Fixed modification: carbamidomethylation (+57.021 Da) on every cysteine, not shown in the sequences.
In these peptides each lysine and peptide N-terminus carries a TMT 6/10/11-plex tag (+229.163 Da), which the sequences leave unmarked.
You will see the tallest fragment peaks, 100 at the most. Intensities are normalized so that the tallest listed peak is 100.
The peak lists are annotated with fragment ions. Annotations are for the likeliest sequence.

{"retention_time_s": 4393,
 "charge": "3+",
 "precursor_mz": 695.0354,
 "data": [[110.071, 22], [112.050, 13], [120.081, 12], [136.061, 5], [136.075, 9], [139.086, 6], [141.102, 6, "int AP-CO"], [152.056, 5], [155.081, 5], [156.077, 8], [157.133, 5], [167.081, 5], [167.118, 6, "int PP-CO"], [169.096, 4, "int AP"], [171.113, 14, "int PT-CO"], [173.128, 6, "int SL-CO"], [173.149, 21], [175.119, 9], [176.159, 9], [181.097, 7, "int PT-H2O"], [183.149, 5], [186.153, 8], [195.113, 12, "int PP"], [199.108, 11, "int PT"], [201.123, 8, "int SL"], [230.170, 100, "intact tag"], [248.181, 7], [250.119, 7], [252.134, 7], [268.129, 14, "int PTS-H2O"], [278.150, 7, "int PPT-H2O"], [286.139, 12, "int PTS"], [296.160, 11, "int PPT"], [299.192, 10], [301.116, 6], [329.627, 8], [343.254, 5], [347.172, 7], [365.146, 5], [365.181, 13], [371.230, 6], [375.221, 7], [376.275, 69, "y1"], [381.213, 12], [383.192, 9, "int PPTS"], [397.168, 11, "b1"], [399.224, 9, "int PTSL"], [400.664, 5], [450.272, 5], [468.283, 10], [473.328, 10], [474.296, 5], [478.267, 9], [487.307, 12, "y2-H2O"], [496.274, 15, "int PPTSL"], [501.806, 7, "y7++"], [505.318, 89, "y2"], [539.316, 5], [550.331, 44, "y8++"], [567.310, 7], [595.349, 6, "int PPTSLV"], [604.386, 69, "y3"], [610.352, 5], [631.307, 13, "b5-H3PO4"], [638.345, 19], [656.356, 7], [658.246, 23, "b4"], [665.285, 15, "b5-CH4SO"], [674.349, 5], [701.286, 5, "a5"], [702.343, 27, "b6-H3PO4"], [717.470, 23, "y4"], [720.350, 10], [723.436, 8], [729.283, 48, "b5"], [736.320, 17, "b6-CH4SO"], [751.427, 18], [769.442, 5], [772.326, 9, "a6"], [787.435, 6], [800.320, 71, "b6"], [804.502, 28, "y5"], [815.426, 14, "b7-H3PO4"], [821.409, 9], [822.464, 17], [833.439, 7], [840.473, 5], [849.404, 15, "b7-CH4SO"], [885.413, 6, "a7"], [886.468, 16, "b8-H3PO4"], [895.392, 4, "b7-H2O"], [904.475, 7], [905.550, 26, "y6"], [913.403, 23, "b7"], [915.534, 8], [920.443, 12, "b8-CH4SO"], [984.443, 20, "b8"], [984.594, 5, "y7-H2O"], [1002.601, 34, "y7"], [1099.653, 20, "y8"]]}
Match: S[Phospho]M[Oxidation]GGAAIAPPTSLVEK (99%)
Error: +0.3 ppm; Matched intensity: 70%; Backbone bonds with an ion: 13 of 15; Protein match: Splicing factor 45 (RBM17, Q96I25); Measured neutral mass: 2082.084 Da; Stretches of unproven order: M2-G4

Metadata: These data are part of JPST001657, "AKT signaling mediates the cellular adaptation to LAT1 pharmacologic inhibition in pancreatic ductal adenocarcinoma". Material from Homo sapiens was analysed. The protein sample was treated with trypsin for digestion. Which instrument? Q Exactive.